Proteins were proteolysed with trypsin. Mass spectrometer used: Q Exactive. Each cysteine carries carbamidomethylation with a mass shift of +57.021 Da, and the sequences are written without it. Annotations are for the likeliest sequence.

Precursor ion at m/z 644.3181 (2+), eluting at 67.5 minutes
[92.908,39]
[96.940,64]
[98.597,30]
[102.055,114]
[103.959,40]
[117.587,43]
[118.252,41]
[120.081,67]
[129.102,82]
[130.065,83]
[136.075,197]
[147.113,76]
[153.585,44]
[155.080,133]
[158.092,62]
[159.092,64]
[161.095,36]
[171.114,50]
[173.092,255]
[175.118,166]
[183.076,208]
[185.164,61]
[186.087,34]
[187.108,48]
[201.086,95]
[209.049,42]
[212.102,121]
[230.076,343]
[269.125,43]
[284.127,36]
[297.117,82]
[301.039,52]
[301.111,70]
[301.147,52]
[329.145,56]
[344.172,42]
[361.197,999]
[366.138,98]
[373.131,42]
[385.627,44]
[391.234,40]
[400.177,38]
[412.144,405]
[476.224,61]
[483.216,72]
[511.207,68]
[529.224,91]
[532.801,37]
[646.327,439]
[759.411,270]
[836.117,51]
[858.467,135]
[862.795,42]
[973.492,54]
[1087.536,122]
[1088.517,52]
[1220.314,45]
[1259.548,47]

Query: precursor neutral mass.
1286.622 Da, i.e. (m/z − 1.00728) × 2.

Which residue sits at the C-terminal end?
R, that is, arginine.

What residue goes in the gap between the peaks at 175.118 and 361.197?
The step is 186.079; tryptophan (W) has residue mass 186.079 and matches it.

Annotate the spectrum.
175.118 [y1], 361.197 [y2], 476.224 [y3], 646.327 [y5], 759.411 [y6], 973.492 [y8], 1087.536 [y10], 201.086 [b2], 529.224 [b6], 158.092 [y1-17], 344.172 [y2-17], 183.076 [b2-18], 297.117 [b4-18], 412.144 [b5-18], 511.207 [b6-18], 102.055 [a1], 173.092 [a2], 171.114 [internal IG], 186.087 [internal AGG], 230.076 [internal GGD], 301.111 [internal AGGD], 329.145 [internal GGDV], 159.092 [imm(W)]

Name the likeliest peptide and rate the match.
EAGGDVIGIDWR (0.99)